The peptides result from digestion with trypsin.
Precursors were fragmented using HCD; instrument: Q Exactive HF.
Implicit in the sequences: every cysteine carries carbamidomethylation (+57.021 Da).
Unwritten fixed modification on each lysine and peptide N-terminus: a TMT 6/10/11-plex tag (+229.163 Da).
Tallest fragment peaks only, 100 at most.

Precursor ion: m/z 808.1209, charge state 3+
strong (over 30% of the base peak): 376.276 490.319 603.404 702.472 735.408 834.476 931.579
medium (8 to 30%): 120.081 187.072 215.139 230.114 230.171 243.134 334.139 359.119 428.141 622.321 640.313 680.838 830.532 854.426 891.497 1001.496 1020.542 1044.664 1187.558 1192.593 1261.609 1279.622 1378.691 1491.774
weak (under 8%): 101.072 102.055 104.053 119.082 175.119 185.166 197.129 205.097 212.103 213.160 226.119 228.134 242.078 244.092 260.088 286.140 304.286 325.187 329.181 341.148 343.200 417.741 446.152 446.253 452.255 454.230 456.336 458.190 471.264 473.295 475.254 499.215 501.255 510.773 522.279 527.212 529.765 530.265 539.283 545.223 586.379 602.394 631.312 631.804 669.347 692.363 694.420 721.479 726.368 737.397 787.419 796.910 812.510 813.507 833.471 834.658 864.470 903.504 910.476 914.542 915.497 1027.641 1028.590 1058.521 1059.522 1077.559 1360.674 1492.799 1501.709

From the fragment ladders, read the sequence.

Precursor neutral mass is 2421.341 Da (m/z 808.1209, charge state 3+).

y ladder, starting at 19.018 for water plus a proton, read from the C-terminus:
y1 376.276: +357.258 = K(+229.16)
y2 490.319: +114.043 = N
y3 603.404: +113.085 = L/I
y4 702.472: +99.068 = V
y5 830.532: +128.060 = Q
y6 931.579: +101.047 = T
y7 1044.664: +113.085 = L/I
Subtracting the last y ion from MH+: 1377.68 = a gap, not read here

The b-ion series, read from the N-terminus, with a start of 1.007 (one proton):
b2 475.254: +474.247 = a gap (could be M + N, after taking off the terminal +229.16, in either order)
b3 622.321: +147.067 = F
b4 735.408: +113.087 = L/I
b5 834.476: +99.068 = V
b6 891.497: +57.021 = G
b7 1020.542: +129.045 = E
b8 1077.559: +57.017 = G
b9 1192.593: +115.034 = D
b10 1279.622: +87.029 = S
b11 1378.691: +99.069 = V
b12 1491.774: +113.083 = L/I

Result: [474.247]FLVGEGDSVLTQVLNK, incomplete where a mass is shown. Mass does not tell L from I, so L stands for either.

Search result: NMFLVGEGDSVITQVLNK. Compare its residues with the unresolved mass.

[TMT6plex]-NM accounts for the 474.247 gap (calc. 474.246).
Calculated mass 2421.334 Da; observed 2421.341 Da.

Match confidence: confident
Matched peaks: {"Q immonium": 101.072, "E immonium": 102.055, "M immonium": 104.053, "F immonium": 120.081, "LV-CO internal": 185.166, "GE internal": 187.072, "IT-H2O internal": 197.129, "TQ-H2O internal": 212.103, "LV internal": 213.160, "IT internal": 215.139, "QV internal": 228.134, "TQ internal": 230.114, "tag ion": 230.171, "GDS-H2O internal": 242.078, "GEG internal": 244.092, "GDS internal": 260.088, "VGE internal": 286.140, "ITQ-H2O internal": 325.187, "TQV internal": 329.181, "ITQ internal": 343.200, "GEGD internal": 359.119, "y1": 376.276, "y2-NH3": 473.295, "b2": 475.254, "y2": 490.319, "y3-NH3": 586.379, "y3": 603.404, "b3": 622.321, "y4": 702.472, "b4": 735.408, "y5-NH3": 813.507, "y5": 830.532, "b5": 834.476, "b6": 891.497, "y6": 931.579, "b7": 1020.542, "y7-NH3": 1027.641, "y7": 1044.664, "b8": 1077.559, "b9": 1192.593, "b10-H2O": 1261.609, "b10": 1279.622, "b11-H2O": 1360.674, "b11": 1378.691, "b12": 1491.774}